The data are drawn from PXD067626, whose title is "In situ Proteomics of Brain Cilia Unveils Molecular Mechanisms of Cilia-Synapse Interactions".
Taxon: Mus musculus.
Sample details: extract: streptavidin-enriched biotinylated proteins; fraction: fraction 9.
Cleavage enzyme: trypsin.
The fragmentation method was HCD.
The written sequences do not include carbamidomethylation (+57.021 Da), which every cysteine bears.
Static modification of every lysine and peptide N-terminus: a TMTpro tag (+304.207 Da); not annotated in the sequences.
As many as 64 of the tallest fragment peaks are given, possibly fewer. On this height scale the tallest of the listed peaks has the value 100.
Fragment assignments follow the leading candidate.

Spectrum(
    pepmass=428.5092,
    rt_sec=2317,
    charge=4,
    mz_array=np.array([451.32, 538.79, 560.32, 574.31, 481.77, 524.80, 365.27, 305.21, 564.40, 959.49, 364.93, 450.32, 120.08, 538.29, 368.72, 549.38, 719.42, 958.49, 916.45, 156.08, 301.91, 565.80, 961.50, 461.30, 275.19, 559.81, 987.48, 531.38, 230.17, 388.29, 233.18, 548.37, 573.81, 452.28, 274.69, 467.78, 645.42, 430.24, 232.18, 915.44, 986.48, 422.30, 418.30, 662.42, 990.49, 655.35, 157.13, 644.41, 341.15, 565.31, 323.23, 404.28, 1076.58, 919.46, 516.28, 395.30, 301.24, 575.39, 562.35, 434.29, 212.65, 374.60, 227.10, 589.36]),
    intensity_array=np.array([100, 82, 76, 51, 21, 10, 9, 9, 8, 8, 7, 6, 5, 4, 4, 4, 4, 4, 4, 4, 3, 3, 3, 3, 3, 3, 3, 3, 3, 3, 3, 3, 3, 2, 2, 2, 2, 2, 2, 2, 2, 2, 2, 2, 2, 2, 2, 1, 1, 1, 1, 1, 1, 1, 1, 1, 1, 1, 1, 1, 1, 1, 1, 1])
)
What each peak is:
451.32: y1
564.40: y2
452.28: b1
368.72: b3 2+
481.77: b5 2+
1076.58: b6
538.79: b6 2+
574.31: b7 2+
434.29: y1-NH3
719.42: b3-NH3
565.31: b7-H2O 2+
565.80: b7-NH3 2+
227.10: internal-PE
341.15: internal-PEN
120.08: imm(F)
305.21: tag ion
Best match: FQRPENALK - 0.99
Calculated monoisotopic mass: 1710.0074 Da; Error: +0.2 ppm; Bonds covered: 6 of 8; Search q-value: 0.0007; Protein match: Eukaryotic translation initiation factor 3 subunit A (Eif3a, P23116); Organism: Mus musculus; Order taken from the database: Q2-R3, P4-E5